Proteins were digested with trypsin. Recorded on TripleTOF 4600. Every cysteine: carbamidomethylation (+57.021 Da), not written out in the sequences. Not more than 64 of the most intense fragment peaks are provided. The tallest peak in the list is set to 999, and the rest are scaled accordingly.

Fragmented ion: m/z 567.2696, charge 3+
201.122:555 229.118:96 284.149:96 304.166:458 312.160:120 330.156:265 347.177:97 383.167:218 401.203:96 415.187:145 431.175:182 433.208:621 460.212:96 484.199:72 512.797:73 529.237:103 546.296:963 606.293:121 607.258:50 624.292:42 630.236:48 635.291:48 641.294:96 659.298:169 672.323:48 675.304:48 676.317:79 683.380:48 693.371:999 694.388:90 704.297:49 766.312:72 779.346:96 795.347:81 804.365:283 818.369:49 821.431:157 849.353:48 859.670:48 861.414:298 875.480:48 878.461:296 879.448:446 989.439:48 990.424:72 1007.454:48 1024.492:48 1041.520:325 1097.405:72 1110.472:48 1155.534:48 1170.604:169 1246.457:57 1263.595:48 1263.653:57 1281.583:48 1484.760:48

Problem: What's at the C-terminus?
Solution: It is arginine (R).

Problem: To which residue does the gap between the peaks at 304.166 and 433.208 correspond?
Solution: gap=129.042; residue=glutamate (E); residue mass=129.043

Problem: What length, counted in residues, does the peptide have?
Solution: 14 residues in total.

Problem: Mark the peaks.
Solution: 304.166 y2, 433.208 y3, 546.296 y4, 693.371 y5, 347.177 y5(2+), 821.431 y6, 878.461 y7, 1041.520 y8, 229.118 b2, 401.203 b4, 659.298 b6, 1007.454 b9, 415.187 y3-H2O, 861.414 y7-NH3, 1024.492 y8-NH3, 1281.583 y10-H2O, 641.294 y10-H2O(2+), 312.160 b3-H2O, 804.365 b7-H2O, 989.439 b9-H2O, 990.424 b9-NH3, 201.122 a2

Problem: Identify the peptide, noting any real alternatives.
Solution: DLTAEEYGQFLEER [very strong]

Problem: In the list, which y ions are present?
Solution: y2, y3, y4, y5, y6, y7 and y8.

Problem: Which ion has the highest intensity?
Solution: At m/z 693.371: y5, corresponding to the last 5 residues (FLEER), charge 1+.

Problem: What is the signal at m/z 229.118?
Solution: The signal at m/z 229.118 corresponds to b2, namely the first 2 residues (DL), charge 1+.

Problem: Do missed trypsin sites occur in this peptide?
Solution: Missed cleavages: none.